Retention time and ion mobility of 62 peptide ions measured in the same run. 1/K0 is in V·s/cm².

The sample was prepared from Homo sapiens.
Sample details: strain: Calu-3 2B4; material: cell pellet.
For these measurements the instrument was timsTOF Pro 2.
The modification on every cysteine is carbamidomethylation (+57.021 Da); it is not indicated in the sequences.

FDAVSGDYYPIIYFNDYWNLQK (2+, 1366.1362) RT 55.1 min; 1/K0 = 1.391
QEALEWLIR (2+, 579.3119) RT 43.9 min; 1/K0 = 0.886
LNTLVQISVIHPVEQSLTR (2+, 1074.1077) RT 43.4 min; 1/K0 = 1.290
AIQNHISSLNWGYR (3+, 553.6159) RT 32.3 min; 1/K0 = 0.800
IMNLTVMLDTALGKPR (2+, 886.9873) RT 49.0 min; 1/K0 = 1.201
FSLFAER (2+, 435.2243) RT 35.5 min; 1/K0 = 0.786
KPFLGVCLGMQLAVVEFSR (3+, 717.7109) RT 51.1 min; 1/K0 = 0.886
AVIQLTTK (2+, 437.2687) RT 23.0 min; 1/K0 = 0.783
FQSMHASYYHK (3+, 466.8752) RT 13.3 min; 1/K0 = 0.756
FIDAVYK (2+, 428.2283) RT 25.3 min; 1/K0 = 0.779
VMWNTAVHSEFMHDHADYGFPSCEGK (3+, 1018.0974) RT 37.1 min; 1/K0 = 1.074
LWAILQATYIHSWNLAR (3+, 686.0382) RT 50.4 min; 1/K0 = 0.949
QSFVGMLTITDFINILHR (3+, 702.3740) RT 56.3 min; 1/K0 = 0.974
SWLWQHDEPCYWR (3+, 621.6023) RT 40.9 min; 1/K0 = 0.828
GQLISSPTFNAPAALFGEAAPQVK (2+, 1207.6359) RT 49.5 min; 1/K0 = 1.297
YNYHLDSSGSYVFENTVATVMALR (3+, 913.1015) RT 51.8 min; 1/K0 = 1.005
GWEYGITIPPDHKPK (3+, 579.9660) RT 30.9 min; 1/K0 = 0.825
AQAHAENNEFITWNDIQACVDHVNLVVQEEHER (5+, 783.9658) RT 46.2 min; 1/K0 = 1.008
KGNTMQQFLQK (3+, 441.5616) RT 21.1 min; 1/K0 = 0.722
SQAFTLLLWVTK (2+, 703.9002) RT 52.6 min; 1/K0 = 0.986
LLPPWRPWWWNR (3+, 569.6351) RT 48.6 min; 1/K0 = 0.814
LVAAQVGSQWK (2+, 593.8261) RT 27.3 min; 1/K0 = 0.882
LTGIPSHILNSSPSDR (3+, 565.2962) RT 31.3 min; 1/K0 = 0.825
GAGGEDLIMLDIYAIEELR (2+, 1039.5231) RT 57.4 min; 1/K0 = 1.175
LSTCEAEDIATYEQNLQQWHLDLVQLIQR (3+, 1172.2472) RT 54.6 min; 1/K0 = 1.161
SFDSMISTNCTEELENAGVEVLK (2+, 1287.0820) RT 47.9 min; 1/K0 = 1.320
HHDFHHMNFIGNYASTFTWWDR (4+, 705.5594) RT 43.5 min; 1/K0 = 0.981
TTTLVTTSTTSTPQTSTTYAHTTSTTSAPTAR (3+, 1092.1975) RT 26.7 min; 1/K0 = 1.073
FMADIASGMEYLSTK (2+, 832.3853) RT 45.4 min; 1/K0 = 1.067
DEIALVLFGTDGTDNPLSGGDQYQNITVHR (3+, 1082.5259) RT 51.1 min; 1/K0 = 1.185
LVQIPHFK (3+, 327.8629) RT 28.7 min; 1/K0 = 0.714
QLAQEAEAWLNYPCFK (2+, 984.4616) RT 47.5 min; 1/K0 = 1.150
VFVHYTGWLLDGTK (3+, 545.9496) RT 41.3 min; 1/K0 = 0.820
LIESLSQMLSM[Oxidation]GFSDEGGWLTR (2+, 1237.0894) RT 55.2 min; 1/K0 = 1.312
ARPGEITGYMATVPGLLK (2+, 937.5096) RT 42.1 min; 1/K0 = 1.165
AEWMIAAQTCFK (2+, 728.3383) RT 40.3 min; 1/K0 = 1.051
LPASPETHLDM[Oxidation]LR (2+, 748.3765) RT 27.9 min; 1/K0 = 1.056
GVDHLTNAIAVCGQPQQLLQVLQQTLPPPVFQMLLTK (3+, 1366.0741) RT 58.5 min; 1/K0 = 1.238
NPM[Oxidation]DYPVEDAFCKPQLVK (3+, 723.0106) RT 37.1 min; 1/K0 = 0.964
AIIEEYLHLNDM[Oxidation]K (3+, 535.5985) RT 45.1 min; 1/K0 = 0.753
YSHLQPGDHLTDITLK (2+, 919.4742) RT 30.0 min; 1/K0 = 1.100
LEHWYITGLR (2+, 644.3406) RT 35.2 min; 1/K0 = 0.954
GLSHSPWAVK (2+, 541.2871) RT 19.8 min; 1/K0 = 0.866
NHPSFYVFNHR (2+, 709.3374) RT 22.0 min; 1/K0 = 0.966
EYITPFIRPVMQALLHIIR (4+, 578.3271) RT 56.6 min; 1/K0 = 0.879
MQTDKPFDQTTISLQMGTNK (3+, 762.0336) RT 36.5 min; 1/K0 = 1.005
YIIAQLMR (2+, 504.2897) RT 38.4 min; 1/K0 = 0.860
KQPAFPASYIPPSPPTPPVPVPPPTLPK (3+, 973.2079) RT 46.4 min; 1/K0 = 1.066
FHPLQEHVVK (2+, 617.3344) RT 15.7 min; 1/K0 = 0.925
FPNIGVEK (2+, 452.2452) RT 28.1 min; 1/K0 = 0.791
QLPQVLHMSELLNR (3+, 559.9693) RT 42.0 min; 1/K0 = 0.841
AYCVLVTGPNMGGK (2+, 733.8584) RT 33.7 min; 1/K0 = 0.992
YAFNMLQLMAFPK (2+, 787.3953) RT 53.4 min; 1/K0 = 1.022
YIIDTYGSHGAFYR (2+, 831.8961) RT 33.7 min; 1/K0 = 1.101
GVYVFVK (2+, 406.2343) RT 28.9 min; 1/K0 = 0.784
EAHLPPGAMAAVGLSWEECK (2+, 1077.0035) RT 41.4 min; 1/K0 = 1.199
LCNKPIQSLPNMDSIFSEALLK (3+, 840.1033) RT 50.2 min; 1/K0 = 0.978
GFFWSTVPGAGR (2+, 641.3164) RT 42.6 min; 1/K0 = 0.928
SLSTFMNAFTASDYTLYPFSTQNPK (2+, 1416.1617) RT 53.8 min; 1/K0 = 1.385
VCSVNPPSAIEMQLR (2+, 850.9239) RT 38.2 min; 1/K0 = 1.075
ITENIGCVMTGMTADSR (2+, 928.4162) RT 38.5 min; 1/K0 = 1.092
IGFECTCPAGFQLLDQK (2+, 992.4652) RT 45.0 min; 1/K0 = 1.160